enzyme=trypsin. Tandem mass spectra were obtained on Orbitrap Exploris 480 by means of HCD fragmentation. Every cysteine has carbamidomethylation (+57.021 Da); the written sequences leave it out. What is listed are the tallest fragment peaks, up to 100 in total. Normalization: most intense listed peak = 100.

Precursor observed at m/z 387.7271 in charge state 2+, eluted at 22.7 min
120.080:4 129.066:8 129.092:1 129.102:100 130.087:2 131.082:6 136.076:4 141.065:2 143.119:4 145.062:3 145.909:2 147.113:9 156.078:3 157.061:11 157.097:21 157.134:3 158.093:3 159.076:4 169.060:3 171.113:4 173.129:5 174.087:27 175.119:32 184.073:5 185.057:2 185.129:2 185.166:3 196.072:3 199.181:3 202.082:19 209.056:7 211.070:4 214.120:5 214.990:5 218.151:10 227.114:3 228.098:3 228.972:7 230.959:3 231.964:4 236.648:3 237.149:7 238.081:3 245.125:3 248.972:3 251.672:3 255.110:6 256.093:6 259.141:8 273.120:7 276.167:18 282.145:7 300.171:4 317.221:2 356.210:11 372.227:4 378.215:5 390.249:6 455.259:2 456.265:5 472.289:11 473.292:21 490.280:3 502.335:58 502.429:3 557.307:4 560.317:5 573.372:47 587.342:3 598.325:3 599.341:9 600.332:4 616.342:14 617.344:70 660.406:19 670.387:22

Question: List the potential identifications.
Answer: NSALLTR
Assignment confidence: probable, 95%

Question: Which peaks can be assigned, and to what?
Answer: 158.093 [y1-17], 174.087 [a2], 175.119 [y1], 184.073 [b2-18], 185.057 [b2-17], 202.082 [b2], 245.125 [a3], 251.672 [y4^2], 255.110 [b3-18], 256.093 [b3-17], 259.141 [y2-17], 273.120 [b3], 276.167 [y2], 372.227 [y3-17], 502.335 [y4], 573.372 [y5], 600.332 [b6], 660.406 [y6]

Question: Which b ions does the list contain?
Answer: b2, b3 and b6.

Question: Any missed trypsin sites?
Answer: Missed cleavages: none.

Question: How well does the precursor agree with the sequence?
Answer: The m/z should be 387.7271 in theory, so the error is +0.1 ppm.

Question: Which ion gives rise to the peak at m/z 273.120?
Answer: m/z 273.120 is assigned as b3, that is, the first 3 residues (NSA), charge 1+.